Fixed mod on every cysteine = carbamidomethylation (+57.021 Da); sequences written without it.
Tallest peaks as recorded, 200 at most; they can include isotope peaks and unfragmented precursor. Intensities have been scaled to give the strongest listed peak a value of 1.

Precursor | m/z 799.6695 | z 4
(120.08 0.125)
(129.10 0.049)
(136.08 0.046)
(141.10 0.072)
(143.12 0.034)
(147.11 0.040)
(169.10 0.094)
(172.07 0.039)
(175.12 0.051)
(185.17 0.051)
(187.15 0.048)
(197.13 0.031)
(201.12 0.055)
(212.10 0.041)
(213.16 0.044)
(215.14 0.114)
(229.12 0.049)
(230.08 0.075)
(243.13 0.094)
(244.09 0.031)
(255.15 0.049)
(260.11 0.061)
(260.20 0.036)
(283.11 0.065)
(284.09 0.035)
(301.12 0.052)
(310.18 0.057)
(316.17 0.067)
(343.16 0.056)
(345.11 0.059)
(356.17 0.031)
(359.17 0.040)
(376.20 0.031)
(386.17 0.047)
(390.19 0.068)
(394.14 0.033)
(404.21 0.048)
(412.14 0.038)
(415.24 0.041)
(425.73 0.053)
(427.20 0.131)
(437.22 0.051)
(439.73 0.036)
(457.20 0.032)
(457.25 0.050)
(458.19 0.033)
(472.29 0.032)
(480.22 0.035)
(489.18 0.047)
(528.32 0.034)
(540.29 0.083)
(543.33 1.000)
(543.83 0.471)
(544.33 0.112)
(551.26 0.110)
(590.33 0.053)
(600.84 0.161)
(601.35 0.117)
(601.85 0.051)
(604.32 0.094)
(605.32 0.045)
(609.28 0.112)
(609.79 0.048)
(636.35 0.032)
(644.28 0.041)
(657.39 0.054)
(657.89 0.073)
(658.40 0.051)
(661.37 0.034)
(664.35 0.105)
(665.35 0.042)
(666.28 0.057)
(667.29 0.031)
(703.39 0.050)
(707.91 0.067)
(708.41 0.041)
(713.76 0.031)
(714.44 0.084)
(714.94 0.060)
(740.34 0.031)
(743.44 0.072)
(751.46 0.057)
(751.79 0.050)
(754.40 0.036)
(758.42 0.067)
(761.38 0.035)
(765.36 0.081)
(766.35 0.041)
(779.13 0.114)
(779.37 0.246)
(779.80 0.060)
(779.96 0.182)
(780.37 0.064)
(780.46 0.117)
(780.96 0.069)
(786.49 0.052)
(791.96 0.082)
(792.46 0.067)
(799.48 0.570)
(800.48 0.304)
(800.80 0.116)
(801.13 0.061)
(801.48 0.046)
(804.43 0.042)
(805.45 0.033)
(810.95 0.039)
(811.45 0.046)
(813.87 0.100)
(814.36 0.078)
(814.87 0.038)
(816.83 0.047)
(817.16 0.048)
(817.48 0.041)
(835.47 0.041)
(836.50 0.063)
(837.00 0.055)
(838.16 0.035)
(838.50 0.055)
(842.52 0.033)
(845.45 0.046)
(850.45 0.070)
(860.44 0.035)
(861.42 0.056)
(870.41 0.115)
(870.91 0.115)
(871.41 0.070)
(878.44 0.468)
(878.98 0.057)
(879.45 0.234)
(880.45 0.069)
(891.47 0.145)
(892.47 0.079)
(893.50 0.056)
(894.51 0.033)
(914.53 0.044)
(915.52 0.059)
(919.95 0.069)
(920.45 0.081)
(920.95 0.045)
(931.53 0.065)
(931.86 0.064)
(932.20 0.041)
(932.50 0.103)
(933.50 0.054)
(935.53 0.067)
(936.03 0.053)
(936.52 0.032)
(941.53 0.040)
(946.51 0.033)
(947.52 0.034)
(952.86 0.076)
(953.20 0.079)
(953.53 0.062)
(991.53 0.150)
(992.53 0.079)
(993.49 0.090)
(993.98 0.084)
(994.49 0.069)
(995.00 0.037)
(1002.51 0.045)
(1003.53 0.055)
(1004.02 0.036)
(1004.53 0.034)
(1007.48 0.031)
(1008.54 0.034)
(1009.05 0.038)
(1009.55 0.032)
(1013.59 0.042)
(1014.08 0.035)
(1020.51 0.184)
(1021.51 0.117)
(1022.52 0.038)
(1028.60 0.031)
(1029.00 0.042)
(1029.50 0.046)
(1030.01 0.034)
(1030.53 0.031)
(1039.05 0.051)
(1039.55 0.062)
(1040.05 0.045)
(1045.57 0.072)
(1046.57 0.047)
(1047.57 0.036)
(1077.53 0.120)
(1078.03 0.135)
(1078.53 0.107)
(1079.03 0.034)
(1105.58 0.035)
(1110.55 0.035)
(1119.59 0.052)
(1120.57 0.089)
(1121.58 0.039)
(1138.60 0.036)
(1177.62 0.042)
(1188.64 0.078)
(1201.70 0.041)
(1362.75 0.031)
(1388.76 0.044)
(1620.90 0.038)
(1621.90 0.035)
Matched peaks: y1 = 147.11, y2 = 310.18, y3 = 457.25, y4 = 604.32, y5 = 703.39, y6 = 804.43, y7 = 891.47, y8 = 1020.51, y9 = 1119.59, y25³⁺ = 941.53, b2 = 260.11, b4 = 489.18, b13²⁺ = 754.40, b14 = 1620.90, b14²⁺ = 810.95, b17²⁺ = 946.51, b18²⁺ = 1003.53, b19²⁺ = 1039.05, y1-H2O = 129.10, y8-H2O = 1002.51, y21-H2O²⁺ = 1188.64, b19-NH3²⁺ = 1030.53, imm. F = 120.08, imm. Y = 136.08, y4+i = 605.32, b14²⁺+i = 811.45, y7+i = 892.47, b18²⁺+i = 1004.02, b18²⁺+2i = 1004.53, y8+i = 1021.51, y8+2i = 1022.52, b19²⁺+i = 1039.55, b19²⁺+2i = 1040.05, b14+i = 1621.90
Rank 1: VCNDILSVIDKHLIPSSNAVESTVFFYK - 90%
Mods: only the fixed ones
Precursor error: +5.2 ppm
Explained intensity: 14%
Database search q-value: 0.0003
Order not fixed by the main ion series: V1-C2, I5-L13, P15-S17

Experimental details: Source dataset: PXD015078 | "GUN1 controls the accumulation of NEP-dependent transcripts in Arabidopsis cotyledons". In terms of species, the sample is from Arabidopsis thaliana. Conditions of this sample: strain: Col-0; genotype: wild type; material: seedlings (cotyledons); treatment: lincomycin; time: 6 days after sowing; extract: soluble protein fraction. The protein sample was treated with trypsin for digestion. The data come from Q Exactive.